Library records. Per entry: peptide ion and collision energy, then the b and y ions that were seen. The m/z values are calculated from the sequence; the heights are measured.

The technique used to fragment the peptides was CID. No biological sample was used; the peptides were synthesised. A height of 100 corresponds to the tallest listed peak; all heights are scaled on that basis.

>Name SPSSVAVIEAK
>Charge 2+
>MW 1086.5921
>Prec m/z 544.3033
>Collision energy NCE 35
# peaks
- 185.09 (12) (b2)
- 218.15 (13) (y2)
- 272.12 (4) (b3)
- 347.19 (10) (y3)
- 359.16 (6) (b4)
- 365.23 (11) (y7^2)
- 408.74 (3) (y8^2)
- 452.26 (9) (y9^2)
- 458.22 (17) (b5)
- 460.28 (26) (y4)
- 500.79 (30) (y10^2)
- 529.26 (12) (b6)
- 559.34 (30) (y5)
- 628.33 (10) (b7)
- 630.38 (100) (y6)
- 729.45 (30) (y7)
- 741.41 (10) (b8)
- 816.48 (25) (y8)
- 870.46 (13) (b9)
- 903.51 (41) (y9)
- 941.49 (3) (b10)
- 1000.57 (2) (y10)

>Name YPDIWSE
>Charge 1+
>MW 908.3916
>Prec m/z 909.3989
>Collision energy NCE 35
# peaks
- 261.12 (1) (b2)
- 376.15 (31) (b3)
- 421.17 (7) (y3)
- 489.23 (47) (b4)
- 534.26 (6) (y4)
- 649.28 (5) (y5)
- 675.31 (100) (b5)
- 746.34 (15) (y6)
- 762.35 (42) (b6)

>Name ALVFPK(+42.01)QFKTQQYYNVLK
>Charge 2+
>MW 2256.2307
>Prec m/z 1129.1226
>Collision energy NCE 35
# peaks
- 359.27 (2) (y3)
- 431.27 (2) (b4)
- 473.31 (4) (y4)
- 528.32 (1) (b5)
- 636.37 (7) (y5)
- 642.85 (3) (y10^2)
- 665.88 (3) (b11^2)
- 698.42 (6) (b6)
- 716.39 (2) (y11^2)
- 729.91 (3) (b12^2)
- 780.41 (3) (y12^2)
- 799.43 (10) (y6)
- 811.44 (3) (b13^2)
- 826.48 (7) (b7)
- 865.47 (19) (y13^2)
- 892.97 (3) (b14^2)
- 913.99 (100) (y14^2)
- 927.49 (9) (y7)
- 949.99 (6) (b15^2)
- 973.55 (11) (b8)
- 987.53 (86) (y15^2)
- 999.53 (24) (b16^2)
- 1037.06 (19) (y16^2)
- 1055.55 (9) (y8)
- 1056.07 (16) (b17^2)
- 1093.60 (10) (y17^2)
- 1101.65 (18) (b9)
- 1156.60 (18) (y9)
- 1202.69 (3) (b10)
- 1284.69 (17) (y10)
- 1330.75 (7) (b11)
- 1431.76 (19) (y11)
- 1458.81 (10) (b12)
- 1559.82 (11) (y12)
- 1621.87 (9) (b13)
- 1729.93 (5) (y13)
- 1784.94 (5) (b14)
- 1826.98 (31) (y14)
- 1898.98 (4) (b15)
- 1974.05 (1) (y15)
- 1998.05 (2) (b16)

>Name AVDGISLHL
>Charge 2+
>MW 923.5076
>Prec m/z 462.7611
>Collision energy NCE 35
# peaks
- 171.11 (21) (b2)
- 269.16 (9) (y2)
- 286.14 (12) (b3)
- 320.19 (1) (y6^2)
- 343.16 (5) (b4)
- 377.71 (4) (y7^2)
- 382.24 (7) (y3)
- 397.21 (13) (b8^2)
- 427.24 (2) (y8^2)
- 456.25 (16) (b5)
- 469.28 (32) (y4)
- 543.28 (5) (b6)
- 582.36 (5) (y5)
- 639.38 (19) (y6)
- 656.36 (1) (b7)
- 754.41 (100) (y7)
- 793.42 (8) (b8)

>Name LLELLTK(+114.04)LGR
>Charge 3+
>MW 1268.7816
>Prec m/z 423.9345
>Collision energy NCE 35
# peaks
- 175.12 (1) (y1)
- 227.18 (25) (b2)
- 232.14 (15) (y2)
- 294.18 (8) (y4^2)
- 345.22 (54) (y3)
- 356.22 (9) (b3)
- 401.25 (9) (y6^2)
- 457.79 (11) (y7^2)
- 463.29 (3) (b7^2)
- 469.30 (6) (b4)
- 519.83 (2) (b8^2)
- 522.31 (100) (y8^2)
- 578.86 (23) (y9^2)
- 582.39 (7) (b5)
- 587.36 (4) (y4)
- 683.43 (3) (b6)
- 688.41 (4) (y5)
- 801.49 (2) (y6)

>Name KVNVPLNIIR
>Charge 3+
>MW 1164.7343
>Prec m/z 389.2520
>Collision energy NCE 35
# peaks
- 175.12 (4) (y1)
- 201.15 (3) (y3^2)
- 228.17 (4) (b2)
- 258.17 (15) (y4^2)
- 269.67 (43) (b5^2)
- 288.20 (34) (y2)
- 326.21 (26) (b6^2)
- 342.21 (4) (b3)
- 363.24 (28) (y6^2)
- 383.23 (100) (b7^2)
- 401.29 (25) (y3)
- 412.77 (4) (y7^2)
- 439.78 (22) (b8^2)
- 441.28 (48) (b4)
- 469.79 (7) (y8^2)
- 515.33 (66) (y4)
- 519.33 (27) (y9^2)
- 538.33 (28) (b5)
- 628.41 (3) (y5)
- 651.42 (14) (b6)
- 725.47 (1) (y6)
- 765.46 (9) (b7)

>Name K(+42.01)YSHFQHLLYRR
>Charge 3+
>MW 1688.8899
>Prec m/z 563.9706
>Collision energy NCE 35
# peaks
- 175.12 (2) (y1)
- 334.18 (5) (b2)
- 360.73 (2) (y5^2)
- 421.21 (5) (b3)
- 429.26 (3) (y6^2)
- 485.73 (4) (b7^2)
- 493.29 (3) (y7^2)
- 494.28 (3) (y3)
- 542.27 (6) (b8^2)
- 558.27 (19) (b4)
- 598.81 (2) (b9^2)
- 607.37 (5) (y4)
- 635.35 (16) (y9^2)
- 678.87 (100) (y10^2)
- 680.35 (2) (b10^2)
- 705.34 (2) (b5)
- 720.45 (1) (y5)
- 758.40 (10) (b11^2)
- 760.40 (25) (y11^2)
- 833.39 (3) (b6)
- 970.45 (1) (b7)

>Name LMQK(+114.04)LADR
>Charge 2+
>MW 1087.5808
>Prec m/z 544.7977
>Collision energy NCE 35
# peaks
- 175.12 (24) (y1)
- 237.64 (2) (y4^2)
- 245.13 (15) (b2)
- 290.15 (45) (y2)
- 308.17 (1) (b4^2)
- 358.71 (3) (y5^2)
- 361.18 (59) (y3)
- 364.71 (2) (b5^2)
- 373.19 (17) (b3)
- 400.23 (3) (b6^2)
- 422.74 (64) (y6^2)
- 457.74 (4) (b7^2)
- 474.27 (70) (y4)
- 488.26 (100) (y7^2)
- 615.33 (34) (b4)
- 716.40 (68) (y5)
- 728.41 (37) (b5)
- 799.45 (40) (b6)
- 844.46 (68) (y6)
- 914.48 (23) (b7)
- 975.50 (6) (y7)

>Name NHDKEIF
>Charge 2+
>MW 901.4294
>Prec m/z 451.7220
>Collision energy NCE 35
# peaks
- 166.09 (52) (y1)
- 252.11 (18) (b2)
- 268.66 (1) (y4^2)
- 279.17 (6) (y2)
- 312.64 (3) (b5^2)
- 367.14 (4) (b3)
- 369.18 (96) (b6^2)
- 394.70 (24) (y6^2)
- 408.21 (3) (y3)
- 495.23 (4) (b4)
- 536.31 (4) (y4)
- 624.27 (6) (b5)
- 651.33 (24) (y5)
- 737.36 (100) (b6)

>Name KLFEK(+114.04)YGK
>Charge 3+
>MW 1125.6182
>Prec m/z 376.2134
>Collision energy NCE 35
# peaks
- 147.11 (7) (y1)
- 184.10 (2) (y3^2)
- 204.13 (42) (y2)
- 242.19 (11) (b2)
- 259.65 (2) (b4^2)
- 305.17 (34) (y4^2)
- 367.20 (100) (y3)
- 380.72 (30) (b5^2)
- 389.25 (15) (b3)
- 443.23 (45) (y6^2)
- 462.25 (27) (b6^2)
- 490.76 (27) (b7^2)
- 499.77 (35) (y7^2)
- 518.30 (25) (b4)
- 609.34 (11) (y4)
- 738.38 (5) (y5)
- 760.44 (2) (b5)
- 885.45 (2) (y6)

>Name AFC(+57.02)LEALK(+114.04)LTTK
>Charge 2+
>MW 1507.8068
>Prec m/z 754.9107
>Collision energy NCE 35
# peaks
- 219.11 (2) (b2)
- 248.16 (10) (y2)
- 349.21 (25) (y3)
- 379.14 (32) (b3)
- 409.26 (4) (y6^2)
- 444.78 (4) (y7^2)
- 462.29 (53) (y4)
- 492.23 (11) (b4)
- 509.30 (2) (y8^2)
- 524.27 (2) (b8^2)
- 565.84 (4) (y9^2)
- 580.81 (25) (b9^2)
- 621.27 (22) (b5)
- 631.33 (9) (b10^2)
- 645.86 (85) (y10^2)
- 681.86 (1) (b11^2)
- 692.31 (37) (b6)
- 704.43 (100) (y5)
- 719.39 (18) (y11^2)
- 805.39 (37) (b7)
- 817.51 (56) (y6)
- 888.55 (75) (y7)
- 1017.59 (67) (y8)
- 1047.53 (27) (b8)
- 1130.68 (36) (y9)
- 1160.61 (29) (b9)
- 1261.66 (23) (b10)
- 1290.71 (14) (y10)
- 1362.71 (9) (b11)

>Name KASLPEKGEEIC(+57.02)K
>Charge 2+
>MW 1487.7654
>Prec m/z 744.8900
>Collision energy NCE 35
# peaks
- 307.14 (12) (y2)
- 313.68 (4) (b6^2)
- 400.26 (14) (b4)
- 420.23 (9) (y3)
- 496.74 (2) (y8^2)
- 497.31 (3) (b5)
- 535.28 (2) (b10^2)
- 545.27 (20) (y9^2)
- 549.27 (8) (y4)
- 591.82 (3) (b11^2)
- 601.81 (4) (y10^2)
- 626.35 (14) (b6)
- 645.32 (21) (y11^2)
- 671.84 (23) (b12^2)
- 678.31 (4) (y5)
- 680.84 (42) (y12^2)
- 735.33 (100) (y6)
- 754.45 (5) (b7)
- 863.43 (15) (y7)
- 940.51 (12) (b9)
- 992.47 (4) (y8)
- 1069.55 (15) (b10)
- 1089.52 (90) (y9)
- 1182.64 (30) (b11)
- 1202.61 (5) (y10)
- 1289.64 (10) (y11)
- 1342.67 (5) (b12)
- 1360.68 (5) (y12)